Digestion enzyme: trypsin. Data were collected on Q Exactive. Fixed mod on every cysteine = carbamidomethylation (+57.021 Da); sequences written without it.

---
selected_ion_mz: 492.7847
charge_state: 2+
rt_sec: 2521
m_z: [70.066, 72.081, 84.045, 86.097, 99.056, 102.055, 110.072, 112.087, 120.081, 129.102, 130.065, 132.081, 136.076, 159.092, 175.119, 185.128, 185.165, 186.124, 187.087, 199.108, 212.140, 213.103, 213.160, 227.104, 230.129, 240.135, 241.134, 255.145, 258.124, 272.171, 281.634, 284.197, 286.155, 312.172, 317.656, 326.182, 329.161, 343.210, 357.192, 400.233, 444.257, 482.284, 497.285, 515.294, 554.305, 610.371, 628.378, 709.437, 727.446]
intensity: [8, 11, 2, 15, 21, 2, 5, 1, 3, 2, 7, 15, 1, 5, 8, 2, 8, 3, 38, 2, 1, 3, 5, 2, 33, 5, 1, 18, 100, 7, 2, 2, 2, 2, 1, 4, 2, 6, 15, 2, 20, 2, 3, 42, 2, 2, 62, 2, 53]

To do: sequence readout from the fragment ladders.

Since the precursor at m/z 492.7847 has charge 2+, its neutral mass is 983.555 Da.

y ladder as read from the C-terminus, with water plus a proton (19.018) as the base:
y1 175.119: +156.101 = R
y2 272.171: +97.052 = P
y3 343.210: +71.039 = A
y4 444.257: +101.047 = T
y5 515.294: +71.037 = A
y6 628.378: +113.084 = L/I
y7 727.446: +99.068 = V
From the end of the y ladder to the whole peptide (MH+): 257.12 = a gap, perhaps A + W, or E + Q

Starting from a proton (1.007), the b series reads from the N-terminus:
b2 258.124: +257.117 = a gap, perhaps A + W, or E + Q
b3 357.192: +99.068 = V

These steps get as far as [gap 257.117]VLATAPR, leaving the gaps open. Each L may be isoleucine.

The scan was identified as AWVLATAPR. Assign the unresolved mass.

Gap 257.117 -> AW (257.116)
Its calculated mass is 983.555 Da, and the precursor gives 983.555.

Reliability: 99%
Annotated peaks: b2 258.124, y6 628.378, y7 727.446, y5 515.294, a2 230.129, y4 444.257, y2-NH3 255.145, b3 357.192, imm(L/I) 86.097, imm(V) 72.081, int(VL-CO) 185.165, imm(P) 70.066, y1 175.119, y2 272.171, y3 343.210, imm(W) 159.092, int(VL) 213.160, y3-NH3 326.182, y5-H2O 497.285, y7-H2O 709.437, y6-H2O 610.371, int(LA) 185.128, int(WV) 286.155, int(VLA) 284.197, imm(R-NH3) 112.087